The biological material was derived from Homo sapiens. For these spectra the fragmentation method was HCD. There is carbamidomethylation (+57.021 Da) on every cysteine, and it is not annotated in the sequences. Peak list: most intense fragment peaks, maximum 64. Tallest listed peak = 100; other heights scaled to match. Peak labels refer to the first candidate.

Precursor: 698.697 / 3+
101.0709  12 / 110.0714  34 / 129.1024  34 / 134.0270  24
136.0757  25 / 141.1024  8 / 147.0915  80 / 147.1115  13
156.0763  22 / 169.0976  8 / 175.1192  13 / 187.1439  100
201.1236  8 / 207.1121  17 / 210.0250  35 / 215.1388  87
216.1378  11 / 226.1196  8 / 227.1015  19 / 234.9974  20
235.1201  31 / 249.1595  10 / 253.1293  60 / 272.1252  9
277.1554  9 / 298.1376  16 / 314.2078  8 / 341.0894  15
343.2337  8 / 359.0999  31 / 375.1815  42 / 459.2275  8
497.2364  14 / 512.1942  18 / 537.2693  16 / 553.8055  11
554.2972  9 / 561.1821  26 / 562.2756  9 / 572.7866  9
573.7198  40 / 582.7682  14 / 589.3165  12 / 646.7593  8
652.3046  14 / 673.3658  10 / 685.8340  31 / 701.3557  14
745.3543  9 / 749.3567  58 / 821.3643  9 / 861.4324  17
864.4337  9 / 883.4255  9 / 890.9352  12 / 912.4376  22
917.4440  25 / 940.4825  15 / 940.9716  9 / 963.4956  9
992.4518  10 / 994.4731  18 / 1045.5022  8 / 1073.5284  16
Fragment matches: 187.1439 is a2, 215.1388 is b2, 253.1293 is y2, 749.3567 is y8, 375.1815 is y8++, 110.0714 is H immonium, 235.1201 is y2-H2O, 917.4440 is y10, 156.0763 is y1, 940.4825 is y20++, 652.3046 is y7, 497.2364 is int(PPSGSA), 890.9352 is y19++, 589.3165 is b12++, 101.0709 is Q immonium, 553.8055 is b11++, 673.3658 is b14++, 562.2756 is int(PQAHGA), 314.2078 is b3, 459.2275 is y10++, 226.1196 is int(GAP), 1045.5022 is y12
First choice: TLVSSKPQAHGAPAPPSGSAPH
Confidence in the match: fairly confident, 90%
Molecular formula: C91H144N28O29
Calculated monoisotopic mass: 2093.0654 Da
Intensity explained: 45%
Cleavages seen: 9 of 21
Source protein: Pro-adrenomedullin (ADM, P35318)
Protein positions: 162-183
Precursor neutral mass: 2093.069 Da
Order not shown by the fragments: T1-L2, S4-H10, P13-A14, P16-A20